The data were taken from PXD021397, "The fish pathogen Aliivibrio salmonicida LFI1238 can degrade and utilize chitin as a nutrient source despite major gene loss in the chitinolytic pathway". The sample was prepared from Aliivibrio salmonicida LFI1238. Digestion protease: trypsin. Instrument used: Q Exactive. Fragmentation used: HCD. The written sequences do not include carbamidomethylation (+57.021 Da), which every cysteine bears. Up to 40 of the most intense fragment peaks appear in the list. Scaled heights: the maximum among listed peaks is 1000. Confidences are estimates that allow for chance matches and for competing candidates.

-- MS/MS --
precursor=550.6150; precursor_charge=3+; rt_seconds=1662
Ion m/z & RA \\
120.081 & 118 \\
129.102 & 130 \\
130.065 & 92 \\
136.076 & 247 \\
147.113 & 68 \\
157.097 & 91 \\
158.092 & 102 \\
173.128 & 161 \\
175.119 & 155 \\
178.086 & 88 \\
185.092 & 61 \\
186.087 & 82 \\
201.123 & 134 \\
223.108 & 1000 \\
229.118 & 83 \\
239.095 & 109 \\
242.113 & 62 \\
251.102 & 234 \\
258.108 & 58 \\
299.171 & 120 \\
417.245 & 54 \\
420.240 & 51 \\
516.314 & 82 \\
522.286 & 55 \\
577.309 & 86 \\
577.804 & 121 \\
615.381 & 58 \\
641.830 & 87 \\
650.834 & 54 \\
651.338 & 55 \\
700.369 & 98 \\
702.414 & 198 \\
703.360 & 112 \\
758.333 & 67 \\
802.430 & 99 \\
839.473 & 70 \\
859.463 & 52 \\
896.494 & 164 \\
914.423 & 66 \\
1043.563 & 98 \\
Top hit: SYVEQFGHSVVIER, 99%
Modified residues: none
Molecular formula: C74H112N20O23
Mass error: +1.4 ppm
Intensity explained: 70%
Cleavages seen: 10 of 13
Source protein: DUF2442 domain-containing protein (VSAL_II0559, B6ERI0)
Position in protein: 114-127
Taxon: Aliivibrio salmonicida
Measured neutral mass: 1648.823 Da
Residues whose order the peaks leave open: S1-Y2, E4-Q5, I12-E13
Annotated peaks:
175.119: y1
417.245: y3
516.314: y4
615.381: y5
702.414: y6
839.473: y7
420.240: y7(2+)
896.494: y8
1043.563: y9
522.286: y9(2+)
650.834: y11(2+)
700.369: y12(2+)
251.102: b2
158.092: y1-17
577.309: y10-18(2+)
577.804: y10-17(2+)
641.830: y11-18(2+)
223.108: a2
201.123: int. VE-28
229.118: int. VE
258.108: int. EQ
120.081: immonium F
136.076: immonium Y
651.338: y11(2+) 13C